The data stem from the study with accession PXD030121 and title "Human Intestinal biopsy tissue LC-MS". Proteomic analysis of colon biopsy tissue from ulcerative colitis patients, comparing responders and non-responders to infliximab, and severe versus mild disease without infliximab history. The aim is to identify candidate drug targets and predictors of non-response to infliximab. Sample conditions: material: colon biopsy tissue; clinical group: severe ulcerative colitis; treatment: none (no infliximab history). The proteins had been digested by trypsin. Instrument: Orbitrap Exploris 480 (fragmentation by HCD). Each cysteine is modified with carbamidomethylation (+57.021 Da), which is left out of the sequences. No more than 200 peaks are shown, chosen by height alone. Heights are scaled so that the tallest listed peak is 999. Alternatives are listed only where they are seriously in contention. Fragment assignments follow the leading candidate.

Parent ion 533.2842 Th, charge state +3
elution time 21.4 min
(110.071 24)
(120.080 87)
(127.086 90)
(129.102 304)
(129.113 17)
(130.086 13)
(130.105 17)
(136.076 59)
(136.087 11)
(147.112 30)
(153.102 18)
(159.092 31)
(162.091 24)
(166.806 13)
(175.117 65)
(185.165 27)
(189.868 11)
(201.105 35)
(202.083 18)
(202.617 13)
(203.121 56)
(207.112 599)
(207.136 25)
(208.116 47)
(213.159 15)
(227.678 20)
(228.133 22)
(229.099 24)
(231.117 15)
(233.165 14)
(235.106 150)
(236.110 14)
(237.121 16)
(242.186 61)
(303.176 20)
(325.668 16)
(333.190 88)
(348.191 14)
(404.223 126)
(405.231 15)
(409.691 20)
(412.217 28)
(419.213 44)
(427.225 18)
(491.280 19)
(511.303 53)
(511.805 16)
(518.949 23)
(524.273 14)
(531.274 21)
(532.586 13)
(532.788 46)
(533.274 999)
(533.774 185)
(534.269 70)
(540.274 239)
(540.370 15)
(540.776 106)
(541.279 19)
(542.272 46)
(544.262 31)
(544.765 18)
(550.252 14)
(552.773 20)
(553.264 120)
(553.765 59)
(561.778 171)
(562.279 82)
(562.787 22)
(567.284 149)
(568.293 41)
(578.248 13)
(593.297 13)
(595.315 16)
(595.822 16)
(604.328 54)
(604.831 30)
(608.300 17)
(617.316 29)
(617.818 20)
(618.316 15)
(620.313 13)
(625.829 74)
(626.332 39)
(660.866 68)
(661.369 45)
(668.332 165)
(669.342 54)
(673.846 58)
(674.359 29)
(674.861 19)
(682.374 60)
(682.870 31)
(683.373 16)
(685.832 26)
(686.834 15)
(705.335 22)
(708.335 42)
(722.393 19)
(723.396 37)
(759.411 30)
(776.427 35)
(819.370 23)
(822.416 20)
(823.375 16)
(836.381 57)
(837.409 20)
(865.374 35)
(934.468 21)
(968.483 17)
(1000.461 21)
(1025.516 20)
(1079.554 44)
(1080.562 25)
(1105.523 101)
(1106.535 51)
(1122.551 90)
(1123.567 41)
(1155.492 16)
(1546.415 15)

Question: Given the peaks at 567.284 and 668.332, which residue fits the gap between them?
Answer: The peaks are 101.048 apart, matching threonine (T) with residue mass 101.048.

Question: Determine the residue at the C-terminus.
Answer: Arginine, written R.

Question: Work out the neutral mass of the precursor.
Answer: 1596.831 Da. Working: subtract the proton mass 1.00728 from the m/z, then multiply by 3.

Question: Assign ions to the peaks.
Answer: y1 +R (175.117), y2 +Q (303.176), y3 +T (404.223), y3++ (202.617), y4 +Y (567.284), y5 +T (668.332), y7 +EK[Carbamyl] (968.483), y8 +G (1025.516), y9 +P (1122.551), y9++ (561.778), y10++ +K (625.829), y11++ +L (682.374), b2 +SF (235.106), b3 +L (348.191), b7 (759.411), y4-NH3 (550.252), y5-H2O++ (325.668), y6-NH3 (822.416), y9-NH3 (1105.523), y9-H2O++ (552.773), y9-NH3++ (553.264), y10-NH3++ (617.316), y11-NH3++ (673.846), a2 (207.112), internal LK (242.186), internal KPGE (412.217), F immonium (120.080), R immonium (129.113), Y immonium (136.076), a2 iso1 (208.116), b2 iso1 (236.110), y9-NH3++ iso1 (553.765), y9++ iso1 (562.279), y10-NH3++ iso1 (617.818), y10-NH3++ iso2 (618.316), y10++ iso1 (626.332), y5 iso1 (669.342), y11++ iso1 (682.870), y11++ iso2 (683.373), y9-NH3 iso1 (1106.535)

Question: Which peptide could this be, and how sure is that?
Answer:
  SFLKPGEK[Carbamyl]TYTQR: 0.90

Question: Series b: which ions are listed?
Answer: b2, b3 and b7.

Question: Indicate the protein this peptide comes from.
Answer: Paraspeckle component 1 (PSPC1, Q8WXF1), residues 69 to 81.

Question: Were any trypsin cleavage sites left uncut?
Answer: It has none.

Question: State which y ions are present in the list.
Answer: y1, y2, y3, y4, y5, y7, y8, y9, y10 and y11.